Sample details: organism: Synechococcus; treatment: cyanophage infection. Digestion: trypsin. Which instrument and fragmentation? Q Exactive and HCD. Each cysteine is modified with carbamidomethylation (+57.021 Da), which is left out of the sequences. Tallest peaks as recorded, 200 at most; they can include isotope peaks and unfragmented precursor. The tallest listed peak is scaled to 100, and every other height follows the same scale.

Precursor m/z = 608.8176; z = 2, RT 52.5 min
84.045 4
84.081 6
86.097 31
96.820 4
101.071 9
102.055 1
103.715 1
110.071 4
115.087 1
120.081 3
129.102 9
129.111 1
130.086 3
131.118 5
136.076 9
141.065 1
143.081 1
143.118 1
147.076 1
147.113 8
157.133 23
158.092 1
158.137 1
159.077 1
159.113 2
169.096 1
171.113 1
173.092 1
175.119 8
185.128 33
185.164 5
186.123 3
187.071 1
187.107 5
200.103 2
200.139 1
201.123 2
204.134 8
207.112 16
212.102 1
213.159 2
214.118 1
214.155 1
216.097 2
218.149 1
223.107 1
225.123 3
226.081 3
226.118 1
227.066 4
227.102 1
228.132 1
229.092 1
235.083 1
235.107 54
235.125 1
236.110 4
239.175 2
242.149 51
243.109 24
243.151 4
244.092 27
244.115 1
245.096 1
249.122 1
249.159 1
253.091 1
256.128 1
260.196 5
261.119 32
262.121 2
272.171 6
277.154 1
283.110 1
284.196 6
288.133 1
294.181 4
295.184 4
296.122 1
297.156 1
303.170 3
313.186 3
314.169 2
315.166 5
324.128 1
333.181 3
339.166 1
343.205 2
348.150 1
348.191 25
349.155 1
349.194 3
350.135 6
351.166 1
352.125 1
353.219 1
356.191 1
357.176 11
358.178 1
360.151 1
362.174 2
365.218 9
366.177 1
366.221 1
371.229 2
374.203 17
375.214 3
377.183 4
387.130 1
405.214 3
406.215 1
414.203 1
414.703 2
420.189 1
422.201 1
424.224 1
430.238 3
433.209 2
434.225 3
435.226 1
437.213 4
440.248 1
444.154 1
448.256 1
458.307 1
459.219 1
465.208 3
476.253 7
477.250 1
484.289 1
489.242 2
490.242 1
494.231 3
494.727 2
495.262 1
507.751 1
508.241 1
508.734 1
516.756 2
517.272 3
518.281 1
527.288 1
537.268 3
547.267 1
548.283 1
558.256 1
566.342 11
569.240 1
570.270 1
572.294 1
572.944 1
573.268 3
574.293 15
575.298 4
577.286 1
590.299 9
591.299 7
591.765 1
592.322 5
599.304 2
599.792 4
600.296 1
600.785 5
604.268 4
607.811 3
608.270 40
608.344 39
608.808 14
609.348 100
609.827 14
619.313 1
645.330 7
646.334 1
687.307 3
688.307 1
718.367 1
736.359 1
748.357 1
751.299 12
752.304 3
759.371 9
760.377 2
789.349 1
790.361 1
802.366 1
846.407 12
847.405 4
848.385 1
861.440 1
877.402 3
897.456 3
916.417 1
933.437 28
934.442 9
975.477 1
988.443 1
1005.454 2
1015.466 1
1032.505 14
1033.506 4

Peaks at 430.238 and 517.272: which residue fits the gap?
For a gap of 87.034, the match is serine (S), with residue mass 87.032.

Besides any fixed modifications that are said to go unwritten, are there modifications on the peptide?
No, none to report.

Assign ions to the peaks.
175.119: y1 +R | 272.171: y2 +P | 343.205: y3 +A | 430.238: y4 +S | 517.272: y5 +S | 574.293: y6 +G | 645.330: y7 +A | 759.371: y8 +N | 846.407: y9 +S | 933.437: y10 +S | 1032.505: y11 +V | 516.756: y11(2+) | 185.128: b2 +AI | 284.196: b3 +V | 371.229: b4 +S | 158.092: y1-17 | 414.703: y9-18(2+) | 916.417: y10-17 | 507.751: y11-18(2+) | 508.241: y11-17(2+) | 353.219: b4-18 | 440.248: b5-18 | 157.133: a2 | 216.097: int(AGS) | 243.109: int(NAG) | 256.128: int(SAP) | 360.151: int(SSNA) | 86.097: L/I immonium | 158.137: a2 M+1 | 575.298: y6 M+1 | 646.334: y7 M+1 | 760.377: y8 M+1 | 847.405: y9 M+1 | 934.442: y10 M+1 | 1033.506: y11 M+1

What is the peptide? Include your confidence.
AIVSSNAGSSAPR [very high]

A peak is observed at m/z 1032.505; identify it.
The peak at m/z 1032.505 is the ion y11, which here means the last 11 residues (VSSNAGSSAPR), charge 1+.